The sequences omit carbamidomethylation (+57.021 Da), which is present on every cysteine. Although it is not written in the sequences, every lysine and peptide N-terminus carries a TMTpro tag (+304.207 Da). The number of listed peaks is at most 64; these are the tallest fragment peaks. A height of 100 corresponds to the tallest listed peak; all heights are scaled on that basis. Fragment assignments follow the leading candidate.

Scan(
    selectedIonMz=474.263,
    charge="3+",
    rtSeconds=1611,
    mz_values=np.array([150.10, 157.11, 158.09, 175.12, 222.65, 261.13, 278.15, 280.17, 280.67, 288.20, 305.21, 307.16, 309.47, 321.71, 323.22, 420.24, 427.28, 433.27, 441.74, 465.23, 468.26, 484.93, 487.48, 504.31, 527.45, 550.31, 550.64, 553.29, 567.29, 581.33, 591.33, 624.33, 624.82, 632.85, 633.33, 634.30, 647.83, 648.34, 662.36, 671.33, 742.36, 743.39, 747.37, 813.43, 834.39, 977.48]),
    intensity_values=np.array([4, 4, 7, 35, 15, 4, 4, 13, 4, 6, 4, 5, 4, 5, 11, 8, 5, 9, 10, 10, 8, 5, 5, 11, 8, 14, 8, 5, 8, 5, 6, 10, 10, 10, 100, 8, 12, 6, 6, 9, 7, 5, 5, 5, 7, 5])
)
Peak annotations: y1+ (175.12), y2+ (288.20), y3++ (222.65), y4++ (280.17), b1+ (433.27), b2+ (504.31), b3+ (591.33), b4+ (662.36), b7+ (977.48), b8++ (567.29), y1-H2O+ (157.11), y1-NH3+ (158.09), y3-NH3+ (427.28), y5-NH3+ (671.33), y7-NH3+ (813.43), precursor-H2O+++ (468.26), tag ion (305.21)
Match: QASAAEDRIR (prob. 0.99)
Modified residues: only the fixed ones; Theoretical neutral mass: 1419.7755 Da; Intensity explained: 34%; Precursor neutral mass: 1419.767 Da; Order not fixed by the main ion series: A5-E6

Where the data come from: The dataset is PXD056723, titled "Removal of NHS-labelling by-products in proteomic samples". The study's record names Homo sapiens and Bos taurus. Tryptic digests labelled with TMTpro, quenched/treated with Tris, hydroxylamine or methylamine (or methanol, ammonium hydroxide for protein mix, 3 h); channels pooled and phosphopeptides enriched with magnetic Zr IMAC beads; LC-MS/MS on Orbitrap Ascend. Sample conditions: strain: Expi293; material: cell line tryptic peptides; treatment: Tris quench. Proteins were subjected to digestion with trypsin. Instrument: Orbitrap Ascend; fragmentation: HCD.